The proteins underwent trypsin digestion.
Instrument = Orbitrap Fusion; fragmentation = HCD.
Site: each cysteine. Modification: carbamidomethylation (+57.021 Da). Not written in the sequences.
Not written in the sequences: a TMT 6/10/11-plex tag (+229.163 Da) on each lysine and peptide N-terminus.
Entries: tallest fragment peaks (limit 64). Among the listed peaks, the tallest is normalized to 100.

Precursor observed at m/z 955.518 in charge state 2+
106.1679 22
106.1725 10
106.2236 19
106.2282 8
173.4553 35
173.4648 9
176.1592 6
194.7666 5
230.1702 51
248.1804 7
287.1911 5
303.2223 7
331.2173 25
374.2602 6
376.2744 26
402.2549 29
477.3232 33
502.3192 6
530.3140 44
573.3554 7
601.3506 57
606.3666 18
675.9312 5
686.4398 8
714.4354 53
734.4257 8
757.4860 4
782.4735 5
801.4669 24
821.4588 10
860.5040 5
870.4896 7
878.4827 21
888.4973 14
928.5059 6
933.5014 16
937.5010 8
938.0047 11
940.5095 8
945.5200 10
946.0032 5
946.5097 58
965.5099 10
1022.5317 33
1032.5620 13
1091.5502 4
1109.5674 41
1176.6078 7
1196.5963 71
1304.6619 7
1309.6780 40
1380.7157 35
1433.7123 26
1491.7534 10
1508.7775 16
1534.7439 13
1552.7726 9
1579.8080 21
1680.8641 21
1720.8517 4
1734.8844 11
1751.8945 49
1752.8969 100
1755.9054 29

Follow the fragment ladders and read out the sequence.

From precursor m/z 955.518 and charge 2+, the neutral mass comes to 1909.021 Da.

The y ladder begins at 19.018 (water plus a proton) and is read from the C-terminus:
y1 376.2744: +357.2566 = K(+229.16)
y2 477.3232: +101.0488 = T
y3 606.3666: +129.0434 = E
y4 734.4257: +128.0591 = Q
y5 821.4588: +87.0331 = S
y6 878.4827: +57.0239 = G
y7 965.5099: +87.0272 = S
y8 1022.5317: +57.0218 = G
y9 1109.5674: +87.0357 = S
y10 1196.5963: +87.0289 = S
y11 1309.6780: +113.0817 = L/I
y12 1380.7157: +71.0377 = A
y13 1508.7775: +128.0618 = Q
y14 1579.8080: +71.0305 = A
Step from the last y ion to MH+: 330.22 = T with the terminal +229.16

b ladder (N-terminus first), start = proton (1.007):
b1 331.2173: +330.2100 = T with the terminal +229.16
b2 402.2549: +71.0376 = A
b3 530.3140: +128.0591 = Q
b4 601.3506: +71.0366 = A
b5 714.4354: +113.0848 = L/I
b6 801.4669: +87.0315 = S
b7 888.4973: +87.0304 = S
b8 945.5200: +57.0227 = G
b9 1032.5620: +87.0420 = S
b11 1176.6078: +144.0458 = tentatively G + S, order unknown
b12 1304.6619: +128.0541 = Q
b13 1433.7123: +129.0504 = E
b14 1534.7439: +101.0316 = T
Gap between the last b ion and the whole peptide (MH+, less water): 357.27 = K(+229.16)

The matching sequence is TAQALSSGSGSQETK, which has a calculated mass of 1909.016 Da. Note that the steps do not separate L from I.

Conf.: 99%
Peak identities: [(230.17, "whole tag"), (303.22, "a1"), (331.22, "b1"), (374.26, "a2"), (376.27, "y1"), (402.25, "b2"), (477.32, "y2"), (502.32, "a3"), (530.31, "b3"), (573.36, "a4"), (601.35, "b4"), (606.37, "y3"), (686.44, "a5"), (714.44, "b5"), (734.43, "y4"), (801.47, "b6"), (821.46, "y5"), (860.50, "a7"), (870.49, "b7-H2O"), (878.48, "y6"), (888.50, "b7"), (945.52, "b8"), (946.51, "precursor-H2O++"), (965.51, "y7"), (1022.53, "y8"), (1032.56, "b9"), (1091.55, "y9-H2O"), (1109.57, "y9"), (1176.61, "b11"), (1196.60, "y10"), (1304.66, "b12"), (1309.68, "y11"), (1380.72, "y12"), (1433.71, "b13"), (1491.75, "y13-NH3"), (1508.78, "y13"), (1534.74, "b14"), (1579.81, "y14")]